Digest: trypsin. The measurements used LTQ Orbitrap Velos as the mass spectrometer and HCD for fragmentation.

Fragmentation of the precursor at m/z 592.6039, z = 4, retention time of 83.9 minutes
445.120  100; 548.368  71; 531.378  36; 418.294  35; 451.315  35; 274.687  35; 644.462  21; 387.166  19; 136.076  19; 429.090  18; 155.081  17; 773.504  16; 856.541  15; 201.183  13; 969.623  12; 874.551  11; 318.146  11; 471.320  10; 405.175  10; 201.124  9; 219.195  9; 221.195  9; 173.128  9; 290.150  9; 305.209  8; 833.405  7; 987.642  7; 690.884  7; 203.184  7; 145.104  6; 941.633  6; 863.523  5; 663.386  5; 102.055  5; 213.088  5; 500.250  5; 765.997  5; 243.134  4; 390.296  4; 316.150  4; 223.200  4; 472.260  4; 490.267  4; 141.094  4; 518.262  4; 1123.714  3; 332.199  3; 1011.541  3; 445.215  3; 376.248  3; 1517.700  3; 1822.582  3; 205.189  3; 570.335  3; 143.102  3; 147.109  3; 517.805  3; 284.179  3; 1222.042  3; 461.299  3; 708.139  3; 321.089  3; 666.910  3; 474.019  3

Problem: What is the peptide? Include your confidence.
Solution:
- [iTRAQ8plex]-LLLETLPGYSLSLDPK[iTRAQ8plex] - confident

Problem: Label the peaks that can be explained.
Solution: y1 451.32, y2 548.37, y2^2+ 274.69, y3 663.39, y3^2+ 332.20, y10^2+ 690.88, b1 418.29, b2 531.38, b3 644.46, b4 773.50, b5 874.55, b6 987.64, b5-H2O 856.54, b6-H2O 969.62, a1 390.30, internal PG 155.08, internal SL-CO 173.13, internal SL 201.12, internal DP 213.09, internal LE 243.13, internal SLD 316.15, internal PGY 318.15, internal PGYS 405.18, internal PGYSL 518.26, imm. E 102.06, imm. Y 136.08, cleaved tag 305.21

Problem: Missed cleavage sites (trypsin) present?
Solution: Zero.

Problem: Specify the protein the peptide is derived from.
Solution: Trafficking protein particle complex subunit 9 (Trappc9, E9PU02, Rattus norvegicus), residues 422 to 437.